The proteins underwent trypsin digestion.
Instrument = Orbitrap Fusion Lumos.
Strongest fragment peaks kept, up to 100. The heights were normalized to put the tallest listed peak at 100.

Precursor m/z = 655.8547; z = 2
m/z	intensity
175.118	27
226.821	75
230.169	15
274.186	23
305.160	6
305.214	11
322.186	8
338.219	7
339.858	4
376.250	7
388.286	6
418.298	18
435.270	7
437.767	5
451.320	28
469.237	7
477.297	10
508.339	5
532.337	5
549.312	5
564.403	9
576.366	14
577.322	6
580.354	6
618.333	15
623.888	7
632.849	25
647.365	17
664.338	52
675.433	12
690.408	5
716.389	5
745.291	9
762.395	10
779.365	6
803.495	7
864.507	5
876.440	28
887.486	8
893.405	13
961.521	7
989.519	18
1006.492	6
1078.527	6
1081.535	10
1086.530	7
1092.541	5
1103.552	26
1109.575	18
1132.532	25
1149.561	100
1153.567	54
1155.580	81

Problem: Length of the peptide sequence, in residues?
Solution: Residues: 8.

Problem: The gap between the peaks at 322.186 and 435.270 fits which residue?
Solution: The observed gap, 113.084, agrees with the residue mass of leucine or isoleucine (L/I), 113.084.

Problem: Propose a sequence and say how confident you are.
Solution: [+304.2071]-LNDS[+27.9949]NLFR [90%]

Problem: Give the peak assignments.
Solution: 664.338 = y5, 876.440 = b5, 175.118 = y1, 418.298 = b1, 989.519 = b6, 647.365 = b3, 893.405 = y7, 305.214 = tag ion, 762.395 = b4, 322.186 = y2, 435.270 = y3, 961.521 = a6, 305.160 = y2-NH3, 779.365 = y6, 532.337 = b2, 549.312 = y4

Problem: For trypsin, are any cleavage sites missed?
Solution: No missed cleavages.

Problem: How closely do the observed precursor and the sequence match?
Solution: Calculation gives m/z 655.8548, hence an error of -0.2 ppm.

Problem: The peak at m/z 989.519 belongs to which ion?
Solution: m/z 989.519 is due to b6, that is, the first 6 residues (LNDSNL), charge 1+.